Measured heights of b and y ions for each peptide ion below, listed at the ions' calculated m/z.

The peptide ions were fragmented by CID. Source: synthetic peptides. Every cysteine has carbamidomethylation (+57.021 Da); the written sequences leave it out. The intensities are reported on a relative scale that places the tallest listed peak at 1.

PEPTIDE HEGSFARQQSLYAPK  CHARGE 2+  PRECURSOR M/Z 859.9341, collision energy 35
> 244.166		0.04 (y(2))
> 267.109		0.03 (b(2))
> 315.203		0.05 (y(3))
> 411.162		0.01 (b(4))
> 478.266		0.05 (y(4))
> 558.231		0.01 (b(5))
> 564.763		0.03 (b(10)^2+)
> 591.350		0.03 (y(5))
> 621.305		0.12 (b(11)^2+)
> 629.268		0.02 (b(6))
> 678.382		0.04 (y(6))
> 698.373		0.01 (y(12)^2+)
> 702.836		0.42 (b(12)^2+)
> 726.883		0.33 (y(13)^2+)
> 738.355		1.00 (b(13)^2+)
> 785.369		0.05 (b(7))
> 786.881		0.05 (b(14)^2+)
> 791.405		0.12 (y(14)^2+)
> 806.441		0.04 (y(7))
> 913.427		0.02 (b(8))
> 934.499		0.02 (y(8))
> 1041.486		0.05 (b(9))
> 1090.600		0.02 (y(9))
> 1128.518		0.02 (b(10))
> 1161.637		0.02 (y(10))
> 1241.602		0.09 (b(11))
> 1395.738		0.01 (y(12))
> 1404.666		0.18 (b(12))
> 1452.759		0.05 (y(13))
> 1475.703		0.34 (b(13))

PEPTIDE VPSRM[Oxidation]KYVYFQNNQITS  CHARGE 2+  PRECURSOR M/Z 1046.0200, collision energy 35
> 440.262		0.05 (b(4))
> 489.266		0.01 (b(8)^2+)
> 562.283		0.02 (y(5))
> 570.797		0.02 (b(9)^2+)
> 587.297		0.02 (b(5))
> 644.331		0.02 (b(10)^2+)
> 676.326		0.02 (y(6))
> 708.361		0.01 (b(11)^2+)
> 715.392		0.13 (b(6))
> 752.875		0.01 (y(12)^2+)
> 765.382		0.05 (b(12)^2+)
> 804.385		0.12 (y(7))
> 822.404		0.12 (b(13)^2+)
> 826.393		0.04 (y(13)^2+)
> 878.455		0.34 (b(7))
> 886.433		0.31 (b(14)^2+)
> 904.443		0.10 (y(14)^2+)
> 942.975		1.00 (b(15)^2+)
> 947.959		0.21 (y(15)^2+)
> 951.453		0.17 (y(8))
> 977.524		0.70 (b(8))
> 993.499		0.95 (b(16)^2+)
> 996.486		0.29 (y(16)^2+)
> 1114.516		0.25 (y(9))
> 1140.587		0.41 (b(9))
> 1213.585		0.13 (y(10))
> 1287.655		0.32 (b(10))
> 1376.648		0.07 (y(11))
> 1415.714		0.20 (b(11))
> 1504.743		0.01 (y(12))
> 1529.757		0.07 (b(12))
> 1643.800		0.06 (b(13))
> 1651.778		0.03 (y(13))
> 1771.858		0.01 (b(14))

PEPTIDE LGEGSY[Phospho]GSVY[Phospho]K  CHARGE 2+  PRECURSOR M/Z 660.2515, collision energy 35
> 300.155		0.26 (b(3))
> 357.177		0.11 (b(4))
> 390.142		0.48 (y(2))
> 438.651		0.05 (y(6)^2+)
> 444.209		0.08 (b(5))
> 482.167		0.08 (y(7)^2+)
> 489.211		0.17 (y(3))
> 510.677		0.09 (y(8)^2+)
> 575.199		0.46 (y(9)^2+)
> 576.243		0.13 (y(4))
> 603.709		0.57 (y(10)^2+)
> 633.264		1.00 (y(5))
> 687.239		0.06 (b(6))
> 744.260		0.03 (b(7))
> 831.292		0.04 (b(8))
> 876.294		0.37 (y(6))
> 930.360		0.09 (b(9))
> 963.326		0.30 (y(7))
> 1020.348		0.96 (y(8))
> 1149.390		0.02 (y(9))
> 1173.390		0.12 (b(10))
> 1206.412		0.13 (y(10))

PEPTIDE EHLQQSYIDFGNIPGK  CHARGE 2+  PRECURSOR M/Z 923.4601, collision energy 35
> 267.109		0.05 (b(2))
> 301.187		0.70 (y(3))
> 380.193		0.12 (b(3))
> 414.271		0.09 (y(4))
> 508.251		0.07 (b(4))
> 528.314		0.05 (y(5))
> 585.336		0.21 (y(6))
> 636.310		0.12 (b(5))
> 716.828		0.02 (b(12)^2+)
> 723.342		0.07 (b(6))
> 732.404		0.63 (y(7))
> 733.867		0.14 (y(13)^2+)
> 773.370		0.05 (b(13)^2+)
> 790.409		0.05 (y(14)^2+)
> 821.897		0.02 (b(14)^2+)
> 847.431		0.56 (y(8))
> 850.407		0.23 (b(15)^2+)
> 858.939		0.35 (y(15)^2+)
> 886.405		0.12 (b(7))
> 960.515		0.33 (y(9))
> 999.489		0.30 (b(8))
> 1114.516		0.37 (b(9))
> 1123.578		0.30 (y(10))
> 1210.610		0.56 (y(11))
> 1261.585		0.21 (b(10))
> 1318.606		0.05 (b(11))
> 1338.669		0.26 (y(12))
> 1432.649		0.09 (b(12))
> 1466.727		0.28 (y(13))
> 1545.733		1.00 (b(13))
> 1579.812		0.26 (y(14))

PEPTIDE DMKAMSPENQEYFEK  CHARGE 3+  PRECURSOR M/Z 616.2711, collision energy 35
> 247.075		0.06 (b(2))
> 276.155		0.05 (y(2))
> 332.643		0.02 (b(6)^2+)
> 358.169		0.01 (y(5)^2+)
> 375.170		0.03 (b(3))
> 381.170		0.09 (b(7)^2+)
> 422.198		0.05 (y(6)^2+)
> 423.224		0.28 (y(3))
> 446.207		0.19 (b(4))
> 479.219		0.49 (y(7)^2+)
> 502.712		0.13 (b(9)^2+)
> 543.741		0.02 (y(8)^2+)
> 566.742		0.40 (b(10)^2+)
> 577.247		0.75 (b(5))
> 586.287		0.37 (y(4))
> 592.267		0.77 (y(9)^2+)
> 631.263		0.18 (b(11)^2+)
> 635.783		1.00 (y(10)^2+)
> 664.279		0.60 (b(6))
> 701.303		0.05 (y(11)^2+)
> 712.795		0.16 (b(12)^2+)
> 715.330		0.46 (y(5))
> 736.822		0.07 (y(12)^2+)
> 786.329		0.12 (b(13)^2+)
> 800.869		0.33 (y(13)^2+)
> 843.388		0.25 (y(6))
> 850.850		0.32 (b(14)^2+)
> 890.375		0.29 (b(8))
> 957.431		0.31 (y(7))
> 1004.418		0.06 (b(9))
> 1086.474		0.02 (y(8))
> 1132.476		0.01 (b(10))

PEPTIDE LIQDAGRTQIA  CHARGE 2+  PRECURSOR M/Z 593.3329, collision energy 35
> 203.139		0.04 (y(2))
> 227.175		0.04 (b(2))
> 331.198		0.01 (y(3))
> 355.234		0.04 (b(3))
> 358.706		0.03 (y(7)^2+)
> 428.238		0.02 (b(8)^2+)
> 432.245		0.03 (y(4))
> 470.261		0.05 (b(4))
> 480.249		0.27 (y(9)^2+)
> 492.267		0.40 (b(9)^2+)
> 536.791		0.17 (y(10)^2+)
> 541.298		0.08 (b(5))
> 548.809		1.00 (b(10)^2+)
> 645.368		0.14 (y(6))
> 716.405		0.05 (y(7))
> 754.421		0.08 (b(7))
> 831.432		0.12 (y(8))
> 855.468		0.05 (b(8))
> 959.490		0.10 (y(9))
> 983.527		0.26 (b(9))

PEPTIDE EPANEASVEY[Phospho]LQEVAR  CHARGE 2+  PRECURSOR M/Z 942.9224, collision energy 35
> 298.140		0.02 (b(3))
> 345.224		0.14 (y(3))
> 412.183		0.04 (b(4))
> 474.267		0.27 (y(4))
> 541.225		0.05 (b(5))
> 593.779		0.53 (y(9)^2+)
> 602.326		0.35 (y(5))
> 612.262		0.07 (b(6))
> 637.295		0.02 (y(10)^2+)
> 672.813		0.04 (y(11)^2+)
> 699.294		0.07 (b(7))
> 715.410		0.36 (y(6))
> 737.335		0.06 (y(12)^2+)
> 794.356		0.13 (y(13)^2+)
> 798.363		0.09 (b(8))
> 829.875		0.12 (y(14)^2+)
> 878.401		0.10 (y(15)^2+)
> 927.405		0.16 (b(9))
> 958.439		0.42 (y(7))
> 1087.482		0.79 (y(8))
> 1170.435		0.07 (b(10))
> 1186.550		0.55 (y(9))
> 1273.582		1.00 (y(10))
> 1283.519		0.06 (b(11))
> 1344.620		0.42 (y(11))
> 1411.578		0.05 (b(12))
> 1473.662		0.08 (y(12))
> 1540.620		0.04 (b(13))
> 1587.705		0.03 (y(13))
> 1639.689		0.04 (b(14))
> 1658.742		0.01 (y(14))
> 1710.726		0.04 (b(15))

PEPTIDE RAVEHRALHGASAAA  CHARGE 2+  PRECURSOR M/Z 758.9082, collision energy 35
> 228.146		0.02 (b(2))
> 327.214		0.06 (b(3))
> 410.730		0.03 (b(7)^2+)
> 456.257		0.54 (b(4))
> 535.802		0.13 (b(9)^2+)
> 564.313		0.03 (b(10)^2+)
> 584.279		0.15 (y(7))
> 593.315		0.12 (b(5))
> 599.831		0.17 (b(11)^2+)
> 643.347		0.06 (b(12)^2+)
> 645.339		0.02 (y(13)^2+)
> 678.866		0.25 (b(13)^2+)
> 680.858		0.14 (y(14)^2+)
> 697.363		0.11 (y(8))
> 714.384		0.47 (b(14)^2+)
> 749.417		0.28 (b(6))
> 768.400		0.08 (y(9))
> 820.454		0.04 (b(7))
> 924.501		0.02 (y(10))
> 933.538		0.04 (b(8))
> 1061.560		1.00 (y(11))
> 1190.603		0.03 (y(12))
> 1289.671		0.06 (y(13))
> 1360.708		0.11 (y(14))

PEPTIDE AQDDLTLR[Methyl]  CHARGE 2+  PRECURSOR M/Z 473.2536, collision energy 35
> 189.135		0.03 (y(1))
> 200.103		0.28 (b(2))
> 302.219		0.06 (y(2))
> 315.130		0.09 (b(3))
> 316.192		0.01 (y(5)^2+)
> 403.266		0.17 (y(3))
> 430.157		0.07 (b(4))
> 437.735		0.07 (y(7)^2+)
> 516.350		0.09 (y(4))
> 543.241		0.07 (b(5))
> 631.377		0.16 (y(5))
> 644.289		0.01 (b(6))
> 746.404		1.00 (y(6))
> 757.373		0.02 (b(7))

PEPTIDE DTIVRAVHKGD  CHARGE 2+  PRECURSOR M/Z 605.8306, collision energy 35
> 319.161		0.15 (y(3))
> 330.166		0.01 (b(3))
> 441.251		0.02 (y(8)^2+)
> 446.754		0.11 (b(8)^2+)
> 456.220		0.10 (y(4))
> 497.793		0.05 (y(9)^2+)
> 510.801		1.00 (b(9)^2+)
> 539.312		0.20 (b(10)^2+)
> 548.317		0.45 (y(10)^2+)
> 555.289		0.01 (y(5))
> 585.336		0.03 (b(5))
> 626.326		0.02 (y(6))
> 656.373		0.02 (b(6))
> 755.441		0.25 (b(7))
> 782.427		0.03 (y(7))
> 881.495		0.04 (y(8))
> 892.500		0.41 (b(8))

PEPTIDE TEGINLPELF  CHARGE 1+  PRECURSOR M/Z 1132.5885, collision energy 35
> 408.213		0.02 (y(3))
> 505.266		0.73 (y(4))
> 515.246		0.04 (b(5))
> 618.350		0.17 (y(5))
> 628.330		0.59 (b(6))
> 725.383		0.05 (b(7))
> 732.393		0.10 (y(6))
> 845.477		0.03 (y(7))
> 854.425		0.21 (b(8))
> 902.498		0.07 (y(8))
> 967.509		1.00 (b(9))

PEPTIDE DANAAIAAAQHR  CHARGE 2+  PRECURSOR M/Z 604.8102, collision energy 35
> 175.119		0.02 (y(1))
> 187.071		0.01 (b(2))
> 301.114		0.08 (b(3))
> 312.178		0.09 (y(2))
> 327.178		0.05 (y(6)^2+)
> 372.151		0.15 (b(4))
> 383.720		0.02 (y(7)^2+)
> 419.238		0.05 (y(8)^2+)
> 440.236		0.17 (y(3))
> 443.188		0.26 (b(5))
> 454.757		0.08 (y(9)^2+)
> 511.274		0.43 (y(4))
> 547.297		0.14 (y(11)^2+)
> 556.273		0.15 (b(6))
> 582.311		0.41 (y(5))
> 627.310		0.06 (b(7))
> 653.348		1.00 (y(6))
> 698.347		0.07 (b(8))
> 766.432		0.63 (y(7))
> 769.384		0.06 (b(9))
> 837.469		0.34 (y(8))
> 897.442		0.03 (b(10))
> 908.506		0.06 (y(9))
> 1034.501		0.07 (b(11))

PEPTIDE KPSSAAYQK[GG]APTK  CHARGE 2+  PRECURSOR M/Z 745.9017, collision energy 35
> 226.155		0.18 (b(2))
> 248.160		0.07 (y(2))
> 271.650		0.01 (b(6)^2+)
> 313.187		0.03 (b(3))
> 345.213		0.77 (y(3))
> 353.182		0.01 (b(7)^2+)
> 416.250		0.26 (y(4))
> 417.211		0.03 (b(8)^2+)
> 471.256		0.11 (b(5))
> 538.280		0.02 (b(9)^2+)
> 542.293		0.21 (b(6))
> 573.799		0.02 (b(10)^2+)
> 589.812		0.05 (y(10)^2+)
> 622.325		0.03 (b(11)^2+)
> 633.328		0.11 (y(11)^2+)
> 658.388		0.30 (y(5))
> 672.849		0.25 (b(12)^2+)
> 681.854		0.90 (y(12)^2+)
> 705.357		0.28 (b(7))
> 786.447		0.19 (y(6))
> 833.415		0.16 (b(8))
> 949.510		0.42 (y(7))
> 1020.547		0.40 (y(8))
> 1075.553		0.27 (b(9))
> 1091.584		0.20 (y(9))
> 1146.590		1.00 (b(10))
> 1178.616		0.26 (y(10))
> 1265.648		0.47 (y(11))
> 1344.691		0.05 (b(12))
> 1362.701		0.19 (y(12))